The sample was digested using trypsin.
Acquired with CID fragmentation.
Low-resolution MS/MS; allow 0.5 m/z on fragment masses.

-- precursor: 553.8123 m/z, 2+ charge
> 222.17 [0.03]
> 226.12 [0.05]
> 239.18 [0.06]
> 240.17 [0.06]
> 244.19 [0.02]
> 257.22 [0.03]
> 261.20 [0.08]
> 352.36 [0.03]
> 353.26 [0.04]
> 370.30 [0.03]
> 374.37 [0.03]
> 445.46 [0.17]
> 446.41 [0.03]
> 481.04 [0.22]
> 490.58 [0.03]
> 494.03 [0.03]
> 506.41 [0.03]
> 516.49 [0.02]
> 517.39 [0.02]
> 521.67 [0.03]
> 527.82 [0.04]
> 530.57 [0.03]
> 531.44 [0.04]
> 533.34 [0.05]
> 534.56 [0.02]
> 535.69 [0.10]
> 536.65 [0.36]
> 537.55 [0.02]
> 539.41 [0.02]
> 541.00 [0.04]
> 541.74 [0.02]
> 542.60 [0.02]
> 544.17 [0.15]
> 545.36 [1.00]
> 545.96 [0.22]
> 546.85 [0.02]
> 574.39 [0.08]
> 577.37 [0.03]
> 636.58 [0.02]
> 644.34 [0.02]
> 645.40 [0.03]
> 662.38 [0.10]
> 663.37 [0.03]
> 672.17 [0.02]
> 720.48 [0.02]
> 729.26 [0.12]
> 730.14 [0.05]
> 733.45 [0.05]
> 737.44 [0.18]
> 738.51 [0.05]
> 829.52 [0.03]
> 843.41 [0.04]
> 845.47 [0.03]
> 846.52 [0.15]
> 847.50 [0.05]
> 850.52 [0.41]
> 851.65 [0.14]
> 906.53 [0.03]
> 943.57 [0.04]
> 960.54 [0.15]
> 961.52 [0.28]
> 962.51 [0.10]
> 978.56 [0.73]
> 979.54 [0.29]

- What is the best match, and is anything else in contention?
  KQLYEALNK
Chance of being right: 0.99

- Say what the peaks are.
  261.20	y2+
374.37	y3+
445.46	y4+
574.39	y5+
737.44	y6+
850.52	y7+
978.56	y8+
257.22	b2+
370.30	b3+
533.34	b4+
662.38	b5+
733.45	b6+
846.52	b7+
960.54	b8+
244.19	y2-NH3+
720.48	y6-NH3+
961.52	y8-NH3+
239.18	b2-H2O+
240.17	b2-NH3+
352.36	b3-H2O+
353.26	b3-NH3+
644.34	b5-H2O+
645.40	b5-NH3+
829.52	b7-NH3+
943.57	b8-NH3+
481.04	b8++ or y8-H2O++
446.41	y4+ iso1
663.37	b5+ iso1
738.51	y6+ iso1
847.50	b7+ iso1
851.65	y7+ iso1
962.51	y8-NH3+ iso1
979.54	y8+ iso1

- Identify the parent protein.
  Multifunctional fusion protein (CGI_10003285, K1RGD1), residues 53 to 61 (not unique: other genes encoding it, 1).

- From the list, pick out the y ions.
  y2, y3, y4, y5, y6, y7 and y8.

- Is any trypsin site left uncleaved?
  1 found, after K1.

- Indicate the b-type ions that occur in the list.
  b2, b3, b4, b5, b6, b7 and b8.